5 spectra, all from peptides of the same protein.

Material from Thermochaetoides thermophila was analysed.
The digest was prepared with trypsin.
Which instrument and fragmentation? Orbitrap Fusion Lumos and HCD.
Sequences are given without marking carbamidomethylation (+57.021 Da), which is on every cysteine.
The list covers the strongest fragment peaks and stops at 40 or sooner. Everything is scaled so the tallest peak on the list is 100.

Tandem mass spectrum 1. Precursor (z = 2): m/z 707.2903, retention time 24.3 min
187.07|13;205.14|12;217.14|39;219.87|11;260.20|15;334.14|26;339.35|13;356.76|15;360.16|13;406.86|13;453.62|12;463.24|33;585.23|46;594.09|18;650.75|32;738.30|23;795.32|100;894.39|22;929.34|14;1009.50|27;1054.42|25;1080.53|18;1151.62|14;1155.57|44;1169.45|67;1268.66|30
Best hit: LMDCVGCDKCR, probability 0.99
Marked peaks:
217.14: a2
360.16: b3
463.24: y3
585.23: y9^2
650.75: y10^2
738.30: y5
795.32: y6
894.39: y7
1054.42: y8
1169.45: y9

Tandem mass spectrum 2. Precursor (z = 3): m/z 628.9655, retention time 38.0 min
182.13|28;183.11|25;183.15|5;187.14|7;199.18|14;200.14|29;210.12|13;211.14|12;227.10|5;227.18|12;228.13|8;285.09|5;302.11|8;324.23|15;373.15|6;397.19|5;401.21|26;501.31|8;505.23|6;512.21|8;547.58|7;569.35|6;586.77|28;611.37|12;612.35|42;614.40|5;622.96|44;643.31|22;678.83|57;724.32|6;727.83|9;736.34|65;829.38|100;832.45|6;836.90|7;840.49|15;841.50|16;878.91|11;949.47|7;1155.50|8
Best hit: QVWDAIYRENCFQR, probability 0.99
Marked peaks:
200.14: a2
210.12: b2-H2O
228.13: b2
302.11: internal WD
373.15: internal WDA
397.19: b3-NH3
505.23: y7^2
512.21: b4-NH3
586.77: y8^2
622.96: parent-H2O^3
643.31: y9^2
678.83: y10^2
724.32: y5
727.83: y11-NH3^2
736.34: y11^2
829.38: y12^2
878.91: y13^2
1155.50: y8-NH3

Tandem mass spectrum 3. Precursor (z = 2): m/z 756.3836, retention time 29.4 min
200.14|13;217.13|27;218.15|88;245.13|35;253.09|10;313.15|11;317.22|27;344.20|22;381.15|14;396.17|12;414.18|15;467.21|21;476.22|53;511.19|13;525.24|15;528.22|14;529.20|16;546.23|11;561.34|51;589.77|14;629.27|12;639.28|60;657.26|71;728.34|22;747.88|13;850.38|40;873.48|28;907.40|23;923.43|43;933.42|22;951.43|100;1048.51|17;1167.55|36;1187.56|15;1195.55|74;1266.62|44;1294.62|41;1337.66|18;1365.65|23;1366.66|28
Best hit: [-17.0265]-QREQNPNTPFVAK, probability 0.99
Marked peaks:
200.14: y2-H2O
217.13: internal PF-CO
218.15: y2
245.13: internal PF
313.15: internal PNT
317.22: y3
344.20: internal PFV
467.21: b8-H2O^2
476.22: b8^2
525.24: b4
561.34: y5
589.77: b10-NH3^2
639.28: b5
747.88: parent-NH3^2
850.38: b7
873.48: y8
923.43: a8
933.42: b8-H2O
951.43: b8
1167.55: a10
1195.55: b10
1266.62: a11
1294.62: b11
1337.66: a12
1365.65: b12
1366.66: b12 iso1

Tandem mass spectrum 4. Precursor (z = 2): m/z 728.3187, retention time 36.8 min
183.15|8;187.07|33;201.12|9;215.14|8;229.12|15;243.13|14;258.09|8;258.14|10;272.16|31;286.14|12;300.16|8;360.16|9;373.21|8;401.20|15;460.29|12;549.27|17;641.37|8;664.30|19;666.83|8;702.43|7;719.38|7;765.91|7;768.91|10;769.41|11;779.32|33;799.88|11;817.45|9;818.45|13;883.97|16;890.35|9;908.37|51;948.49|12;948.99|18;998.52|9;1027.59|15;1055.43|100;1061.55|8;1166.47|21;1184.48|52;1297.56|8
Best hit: TGLEFEDDCLEK, probability 0.99
Marked peaks:
215.14: internal LE-CO
243.13: internal LE
258.14: y2-H2O
272.16: b3
300.16: internal GLE
373.21: a4
401.20: b4
549.27: y4
664.30: y5
779.32: y6
890.35: y7-H2O
908.37: y7
1055.43: y8
1166.47: y9-H2O
1184.48: y9
1297.56: y10

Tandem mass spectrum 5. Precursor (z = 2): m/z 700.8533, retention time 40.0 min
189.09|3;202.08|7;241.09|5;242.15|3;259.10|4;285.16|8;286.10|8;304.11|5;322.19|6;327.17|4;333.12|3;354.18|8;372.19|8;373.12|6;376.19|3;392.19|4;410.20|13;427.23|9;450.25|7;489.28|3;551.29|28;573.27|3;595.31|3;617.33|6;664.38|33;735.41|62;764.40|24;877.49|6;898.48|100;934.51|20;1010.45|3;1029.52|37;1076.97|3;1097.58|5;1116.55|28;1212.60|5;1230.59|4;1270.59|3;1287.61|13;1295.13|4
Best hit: LGNSMYAITQFR, probability 0.99
Marked peaks:
202.08: internal NS
241.09: internal GNS-H2O
259.10: internal GNS
285.16: b3
322.19: y2
333.12: internal NSM
354.18: b4-H2O
372.19: b4
450.25: y3
551.29: y4
664.38: y5
735.41: y6
898.48: y7
1029.52: y8
1116.55: y9
1230.59: y10
1270.59: y11-NH3
1287.61: y11

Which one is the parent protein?
Endoplasmic oxidoreductin-1 (CTHT_0058530, G0SCV7, Chaetomium thermophilum).

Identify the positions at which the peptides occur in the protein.
QVWDAIYRENCFQR (210-223), QREQNPNTPFVAK (262-274), TGLEFEDDCLEK (275-286), LMDCVGCDKCR (417-427), LGNSMYAITQFR (473-484).

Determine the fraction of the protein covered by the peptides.
Covered residues: 62/630 (10%).